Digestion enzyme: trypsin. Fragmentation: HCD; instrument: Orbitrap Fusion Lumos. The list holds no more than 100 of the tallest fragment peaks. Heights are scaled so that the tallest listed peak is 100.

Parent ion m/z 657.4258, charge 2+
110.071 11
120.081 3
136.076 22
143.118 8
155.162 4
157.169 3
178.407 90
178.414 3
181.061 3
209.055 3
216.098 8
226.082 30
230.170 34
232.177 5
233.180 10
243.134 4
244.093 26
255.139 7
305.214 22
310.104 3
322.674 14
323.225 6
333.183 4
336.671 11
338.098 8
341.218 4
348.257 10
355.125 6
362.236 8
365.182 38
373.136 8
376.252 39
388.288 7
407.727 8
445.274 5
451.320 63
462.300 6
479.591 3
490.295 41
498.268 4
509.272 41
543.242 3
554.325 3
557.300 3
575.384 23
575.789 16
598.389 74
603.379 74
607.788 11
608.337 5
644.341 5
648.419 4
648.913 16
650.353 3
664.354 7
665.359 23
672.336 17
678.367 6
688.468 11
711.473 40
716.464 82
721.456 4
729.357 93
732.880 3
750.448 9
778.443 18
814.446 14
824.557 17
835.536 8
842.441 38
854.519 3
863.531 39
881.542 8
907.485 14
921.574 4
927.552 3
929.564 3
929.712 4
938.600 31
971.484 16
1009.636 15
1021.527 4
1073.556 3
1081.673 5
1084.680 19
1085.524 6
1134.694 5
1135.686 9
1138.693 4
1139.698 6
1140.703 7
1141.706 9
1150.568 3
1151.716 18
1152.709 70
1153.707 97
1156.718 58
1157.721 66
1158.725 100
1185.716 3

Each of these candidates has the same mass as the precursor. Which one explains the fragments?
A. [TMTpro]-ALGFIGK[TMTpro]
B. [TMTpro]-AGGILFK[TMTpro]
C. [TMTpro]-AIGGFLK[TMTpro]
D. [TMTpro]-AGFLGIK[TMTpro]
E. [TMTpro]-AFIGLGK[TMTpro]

B, sequence [TMTpro]-AGGILFK[TMTpro]. For the b and y ions, the match counts are 4 for A, 10 for B, 7 for C, 5 for D and 4 for E.

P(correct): 0.95
Marked peaks: 120.08 [imm. F] | 305.21 [whole tag] | 341.22 [int(GGIL)] | 348.26 [a1] | 376.25 [b1] | 451.32 [y1] | 462.30 [a3] | 490.30 [b3] | 575.38 [a4] | 598.39 [y2] | 603.38 [b4] | 648.42 [p-H2O++] | 648.91 [p-NH3++] | 688.47 [a5] | 711.47 [y3] | 716.46 [b5] | 824.56 [y4] | 835.54 [a6] | 863.53 [b6] | 921.57 [y6-NH3] | 938.60 [y6]